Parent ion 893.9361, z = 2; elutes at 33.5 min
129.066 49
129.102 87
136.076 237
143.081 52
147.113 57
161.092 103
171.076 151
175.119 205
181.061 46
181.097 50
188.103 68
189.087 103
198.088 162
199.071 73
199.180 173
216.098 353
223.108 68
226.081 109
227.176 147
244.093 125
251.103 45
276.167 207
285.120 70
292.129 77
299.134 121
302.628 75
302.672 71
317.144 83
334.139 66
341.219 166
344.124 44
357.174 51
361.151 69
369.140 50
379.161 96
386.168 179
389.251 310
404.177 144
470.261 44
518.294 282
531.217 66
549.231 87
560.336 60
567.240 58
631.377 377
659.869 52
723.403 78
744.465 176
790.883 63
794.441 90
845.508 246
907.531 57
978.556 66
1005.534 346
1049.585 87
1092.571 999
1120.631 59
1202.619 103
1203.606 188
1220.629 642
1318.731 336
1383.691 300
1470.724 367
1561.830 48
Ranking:
- TSQSYQSC(+57.02)TILELTR - 0.99
Mods: carbamidomethylation on C8; Mass error: +0.5 ppm; Bonds covered: 13 of 14; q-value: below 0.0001; From protein: Tubulin beta-3 chain (TUB-3, Q9NFZ5); Protein positions: 277-291; Taxon: Echinococcus multilocularis; Observed mass: 1785.858 Da; Stretches of unproven order: T1-S2
Peak assignments: y_9 = 1092.571 | y_10 = 1220.629 | y_5 = 631.377 | y_12 = 1470.724 | internal SQ = 216.098 | y_8 = 1005.534 | y_3 = 389.251 | y_11 = 1383.691 | y_4 = 518.294 | y_7 = 845.508 | imm Y = 136.076 | y_2 = 276.167 | y_1 = 175.119 | y_10-NH3 = 1203.606 | b_4-H2O = 386.168 | y_6 = 744.465 | internal IL-CO = 199.180 | internal SQ-H2O = 198.088 | b_2-H2O = 171.076 | internal IL = 227.176 | b_4 = 404.177 | b_3-H2O = 299.134 | y_10-H2O = 1202.619 | a_2 = 161.092 | b_2 = 189.087 | internal QSY = 379.161 | b_5-H2O = 549.231 | b_3 = 317.144 | internal YQ = 292.129 | internal QSY-H2O = 361.151 | internal SQ-CO = 188.103 | internal SY-CO = 223.108 | y_13-H2O²⁺ = 790.883 | b_5 = 567.240 | internal SY = 251.103

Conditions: Species: Echinococcus multilocularis. Vesicle tissue lysed in 8 M urea, reduced, alkylated, short SDS-PAGE, lane cut into five slices, in-gel trypsin digestion; nanoLC C18 40-min gradient on Q Exactive, data-dependent top-10 label-free acquisition. Conditions of this sample: material: metacestode vesicle tissue; method: nanoLC C18, Q Exactive, data-dependent label-free. Enzyme: trypsin. Precursors were fragmented using HCD.